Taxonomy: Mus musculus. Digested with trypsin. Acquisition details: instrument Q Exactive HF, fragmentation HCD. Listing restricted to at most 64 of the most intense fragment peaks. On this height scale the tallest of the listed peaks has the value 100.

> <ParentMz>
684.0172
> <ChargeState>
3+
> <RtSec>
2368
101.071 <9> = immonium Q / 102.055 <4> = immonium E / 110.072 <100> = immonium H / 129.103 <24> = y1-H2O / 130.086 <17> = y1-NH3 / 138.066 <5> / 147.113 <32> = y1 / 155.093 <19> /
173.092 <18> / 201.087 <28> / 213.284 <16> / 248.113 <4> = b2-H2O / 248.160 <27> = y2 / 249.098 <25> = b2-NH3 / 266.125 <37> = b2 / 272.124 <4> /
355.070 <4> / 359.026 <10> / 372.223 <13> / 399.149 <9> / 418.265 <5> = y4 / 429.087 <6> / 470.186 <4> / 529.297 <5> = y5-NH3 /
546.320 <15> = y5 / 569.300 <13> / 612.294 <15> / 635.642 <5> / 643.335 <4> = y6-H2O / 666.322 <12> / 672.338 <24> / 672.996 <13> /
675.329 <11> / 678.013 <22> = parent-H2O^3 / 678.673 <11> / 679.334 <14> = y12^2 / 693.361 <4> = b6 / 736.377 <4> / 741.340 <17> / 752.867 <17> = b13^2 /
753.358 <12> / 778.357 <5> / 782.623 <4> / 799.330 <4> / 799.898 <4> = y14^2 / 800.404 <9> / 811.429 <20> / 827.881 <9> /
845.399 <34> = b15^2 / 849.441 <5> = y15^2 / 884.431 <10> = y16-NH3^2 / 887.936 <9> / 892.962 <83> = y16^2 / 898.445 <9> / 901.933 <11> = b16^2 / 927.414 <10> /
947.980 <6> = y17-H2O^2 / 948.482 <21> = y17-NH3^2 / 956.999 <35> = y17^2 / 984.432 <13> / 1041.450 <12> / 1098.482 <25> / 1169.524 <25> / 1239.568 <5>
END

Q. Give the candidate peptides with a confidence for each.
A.
1. HQSVQLPREGQEDQGLTK (very high, 99%)